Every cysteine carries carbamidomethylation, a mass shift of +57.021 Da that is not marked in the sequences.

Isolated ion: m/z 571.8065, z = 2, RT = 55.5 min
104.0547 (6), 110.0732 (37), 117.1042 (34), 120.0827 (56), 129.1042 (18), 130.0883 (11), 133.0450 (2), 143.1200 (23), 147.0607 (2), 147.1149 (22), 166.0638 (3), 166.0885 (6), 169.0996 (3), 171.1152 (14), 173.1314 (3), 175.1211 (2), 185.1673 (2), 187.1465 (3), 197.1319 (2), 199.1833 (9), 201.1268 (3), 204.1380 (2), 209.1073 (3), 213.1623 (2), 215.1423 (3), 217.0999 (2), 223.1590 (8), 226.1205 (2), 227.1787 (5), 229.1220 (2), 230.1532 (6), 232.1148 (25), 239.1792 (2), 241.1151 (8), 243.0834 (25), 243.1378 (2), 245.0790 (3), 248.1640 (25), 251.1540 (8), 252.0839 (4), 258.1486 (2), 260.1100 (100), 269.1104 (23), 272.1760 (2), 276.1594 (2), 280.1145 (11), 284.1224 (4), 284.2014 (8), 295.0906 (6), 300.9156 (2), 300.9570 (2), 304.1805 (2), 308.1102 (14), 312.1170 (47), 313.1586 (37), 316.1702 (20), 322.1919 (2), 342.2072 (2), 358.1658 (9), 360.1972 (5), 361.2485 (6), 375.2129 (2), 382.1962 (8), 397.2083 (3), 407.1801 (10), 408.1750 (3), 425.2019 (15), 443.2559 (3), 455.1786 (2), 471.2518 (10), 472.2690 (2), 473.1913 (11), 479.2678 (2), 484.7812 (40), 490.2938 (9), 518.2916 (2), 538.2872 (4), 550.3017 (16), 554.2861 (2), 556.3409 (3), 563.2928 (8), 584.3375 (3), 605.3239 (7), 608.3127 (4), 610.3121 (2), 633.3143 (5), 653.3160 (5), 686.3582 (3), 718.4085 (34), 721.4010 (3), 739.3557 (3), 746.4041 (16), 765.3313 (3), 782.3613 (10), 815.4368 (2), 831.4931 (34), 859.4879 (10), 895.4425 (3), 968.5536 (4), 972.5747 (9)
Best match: [Carbamyl]-MHILDEITK - 85%
Modifications: carbamylation on the N-terminus; Elemental formula: C49H83N13O16S; Calculated monoisotopic mass: 1141.5801 Da; Error: +16.0 ppm; Matched intensity: 38%; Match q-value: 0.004
Annotated peaks: 104.05 is Imm-M | 110.07 is Imm-H | 129.10 is y1-18 | 130.09 is y1-17 | 147.06 is a1 | 147.11 is y1 | 230.15 is y2-18 | 248.16 is y2 | 284.12 is a2 | 312.12 is b2 | 342.21 is ILD internal | 358.17 is LDE internal | 361.25 is y3 | 397.21 is a3 | 425.20 is b3 | 471.25 is ILDE internal | 479.27 is HILD internal | 484.78 is y8^2+ | 490.29 is y4 | 538.29 is b4 | 563.29 is precursor-17^2+ | 605.32 is y5 | 653.32 is b5 | 718.41 is y6 | 782.36 is b6 | 831.49 is y7 | 895.44 is b7 | 968.55 is y8

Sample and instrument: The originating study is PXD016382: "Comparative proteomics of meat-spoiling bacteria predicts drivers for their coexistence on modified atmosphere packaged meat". Recorded for this sample: material: bacterial cells; medium: meat simulation medium; time: exponential growth phase. The sample was digested using trypsin. Which instrument and fragmentation? Q Exactive HF-X and HCD.